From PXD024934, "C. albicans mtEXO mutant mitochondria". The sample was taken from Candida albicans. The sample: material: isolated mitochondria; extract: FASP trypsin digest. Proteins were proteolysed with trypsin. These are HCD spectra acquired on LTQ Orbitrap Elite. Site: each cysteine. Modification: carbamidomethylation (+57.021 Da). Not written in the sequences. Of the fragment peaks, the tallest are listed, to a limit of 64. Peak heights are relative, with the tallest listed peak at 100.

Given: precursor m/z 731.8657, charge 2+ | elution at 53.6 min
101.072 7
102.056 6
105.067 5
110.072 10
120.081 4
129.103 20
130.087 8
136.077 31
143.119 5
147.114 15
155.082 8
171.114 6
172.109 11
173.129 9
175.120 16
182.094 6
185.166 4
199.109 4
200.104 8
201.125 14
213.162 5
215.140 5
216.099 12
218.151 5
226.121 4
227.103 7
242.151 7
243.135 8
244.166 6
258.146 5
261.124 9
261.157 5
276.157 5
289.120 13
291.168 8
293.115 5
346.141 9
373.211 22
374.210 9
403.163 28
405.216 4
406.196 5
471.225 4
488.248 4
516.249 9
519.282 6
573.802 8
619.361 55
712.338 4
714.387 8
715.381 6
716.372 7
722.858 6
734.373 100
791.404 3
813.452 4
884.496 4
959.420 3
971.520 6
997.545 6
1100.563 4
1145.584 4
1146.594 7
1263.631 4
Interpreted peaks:
y1: 147.114
y2: 276.157
y3: 373.211
y6: 714.387
y7: 813.452
y8: 884.496
y9: 971.520
y10: 1100.563
y11: 1263.631
b2: 200.104
y1-H2O: 129.103
y1-NH3: 130.087
y2-H2O: 258.146
b2-H2O: 182.094
b3-NH3: 346.141
b9-H2O: 959.420
a1: 101.072
a2: 172.109
parent-H2O^2: 722.858
imm(E): 102.056
imm(Y): 136.077
Peptide call: QAYESAVNNLPEK
Confidence: high, 99%
Mods: none
Mass error: +4.7 ppm
Explained intensity: 30%
Backbone bonds with an ion: 9 of 12
Source protein: Phosphatidylinositol-3-phosphatase (SAC1, A0A1D8PEV5)
Residues: 308-320
Taxon: Candida albicans
Observed mass: 1461.717 Da
Order not fixed by the main ion series: Q1-A2, N8-L10